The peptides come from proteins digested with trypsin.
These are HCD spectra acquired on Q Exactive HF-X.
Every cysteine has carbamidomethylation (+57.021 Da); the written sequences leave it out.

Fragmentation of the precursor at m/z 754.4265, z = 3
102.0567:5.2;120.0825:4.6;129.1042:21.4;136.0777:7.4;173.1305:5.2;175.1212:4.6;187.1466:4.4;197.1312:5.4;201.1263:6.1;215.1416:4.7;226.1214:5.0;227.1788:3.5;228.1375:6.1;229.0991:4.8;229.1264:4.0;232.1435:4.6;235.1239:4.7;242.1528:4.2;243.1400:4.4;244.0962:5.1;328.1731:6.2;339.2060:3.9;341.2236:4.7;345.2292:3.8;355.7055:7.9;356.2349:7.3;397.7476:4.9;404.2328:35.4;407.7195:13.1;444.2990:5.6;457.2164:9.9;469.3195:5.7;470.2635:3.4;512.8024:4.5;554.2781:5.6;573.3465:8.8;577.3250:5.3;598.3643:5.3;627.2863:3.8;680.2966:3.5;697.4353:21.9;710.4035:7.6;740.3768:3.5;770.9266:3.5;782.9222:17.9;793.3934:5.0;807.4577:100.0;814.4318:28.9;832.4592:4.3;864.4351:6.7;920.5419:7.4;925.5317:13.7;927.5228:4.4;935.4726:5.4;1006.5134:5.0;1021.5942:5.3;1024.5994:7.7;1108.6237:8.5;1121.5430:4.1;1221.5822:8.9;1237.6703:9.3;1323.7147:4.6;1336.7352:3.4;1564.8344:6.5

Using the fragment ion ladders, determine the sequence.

Precursor record: m/z 754.4265 | charge 3+ | neutral mass 2260.258 Da.

y ions, from the C-terminus, starting at water plus a proton (19.018):
y1 175.1212: +156.1034 = R
y2 232.1435: +57.0223 = G
y3 345.2292: +113.0857 = L/I
y4 444.2990: +99.0698 = V
y5 573.3465: +129.0475 = E
y6 710.4035: +137.0570 = H
y7 807.4577: +97.0542 = P
y8 920.5419: +113.0842 = L/I
y9 1021.5942: +101.0523 = T
y10 1108.6237: +87.0295 = S
y11 1237.6703: +129.0466 = E
y12 1336.7352: +99.0649 = V
y14 1564.8344: +228.0992 = tentatively D + L/I, or E + V, or M + P, or N + N, order unknown
Whole peptide (MH+) minus the last y ion: 696.43 = a stretch that the mass alone does not identify

b series (read from the N-terminus; start 1.007, a proton):
b? 356.2349: +355.2276 = a stretch that the mass alone does not identify
b? 469.3195: +113.0846 = L/I
b? 598.3643: +129.0448 = E
b? 697.4353: +99.0710 = V
b? 925.5317: +228.0964 = tentatively D + L/I, or E + V, or M + P, or N + N, order unknown
b? 1024.5994: +99.0677 = V

Reading, N- to C-terminus: [gap 355.2276]LEV[gap 228.0964]VESTLPHEVLGR (unresolved stretches are given as masses). Read L as L or I.

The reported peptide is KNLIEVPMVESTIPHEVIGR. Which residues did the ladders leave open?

KNL accounts for the 355.2276 gap (calc. 355.222).
PM accounts for the 228.0964 gap (calc. 228.093).
The whole peptide comes to 2260.225 Da, against 2260.258 measured.

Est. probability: 0.99
Fragment assignments: immonium E 102.0567, y1 175.1212, internal-TI-CO 187.1466, internal-VP 197.1312, internal-TI 215.1416, b2-NH3 226.1214, internal-LI 227.1788, internal-NL 228.1375, y2 232.1435, internal-PH 235.1239, internal-VPM 328.1731, b3-NH3 339.2060, internal-NLI 341.2236, y3 345.2292, y6++ 355.7055, b3 356.2349, b7++ 397.7476, y7++ 404.2328, y4 444.2990, internal-EVPM 457.2164, b4 469.3195, internal-NLIE 470.2635, b9++ 512.8024, y5 573.3465, b10++ 577.3250, b5 598.3643, b6 697.4353, y6 710.4035, y14++ 782.9222, y7 807.4577, y15++ 832.4592, y8 920.5419, b8 925.5317, y9 1021.5942, b9 1024.5994, y10 1108.6237, y11 1237.6703, b12-H2O 1323.7147, y12 1336.7352, y14 1564.8344